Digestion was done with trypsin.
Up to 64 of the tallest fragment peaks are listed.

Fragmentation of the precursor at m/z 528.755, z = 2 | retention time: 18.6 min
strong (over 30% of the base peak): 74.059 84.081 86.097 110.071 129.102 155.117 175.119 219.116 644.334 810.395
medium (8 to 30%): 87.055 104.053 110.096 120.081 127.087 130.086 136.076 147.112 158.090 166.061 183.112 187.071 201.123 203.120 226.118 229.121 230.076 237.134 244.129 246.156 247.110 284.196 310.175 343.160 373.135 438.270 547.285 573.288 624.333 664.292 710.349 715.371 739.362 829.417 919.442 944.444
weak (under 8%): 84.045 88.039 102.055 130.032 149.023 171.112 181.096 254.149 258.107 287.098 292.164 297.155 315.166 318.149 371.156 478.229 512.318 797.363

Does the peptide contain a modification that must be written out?
Yes, the following: oxidation on M1.

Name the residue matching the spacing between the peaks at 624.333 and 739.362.
The distance between the peaks is 115.029, which fits the residue mass of aspartate (D), 115.027.

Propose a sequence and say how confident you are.
M[Oxidation]VADADKYK
Confidence in the match: 99%

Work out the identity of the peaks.
147.11 → y1
310.18 → y2
438.27 → y3
624.33 → y5
739.36 → y6
810.40 → y7
247.11 → b2
318.15 → b3
129.10 → y1-H2O
130.09 → y1-NH3
292.16 → y2-H2O
183.11 → b2-CH4SO
254.15 → b3-CH4SO
219.12 → a2
258.11 → internal-ADA
315.17 → internal-ADK
373.14 → internal-ADAD
478.23 → internal-ADKY
84.08 → Imm-K-NH3
88.04 → Imm-D
104.05 → Imm-M
136.08 → Imm-Y
Apparently also in the isolation window: LDNAPTAEAR [z=2] - y1 175.12, y2 246.16, b3 343.16, y5 547.29, y6 644.33, y7 715.37, y8 829.42, y9 944.44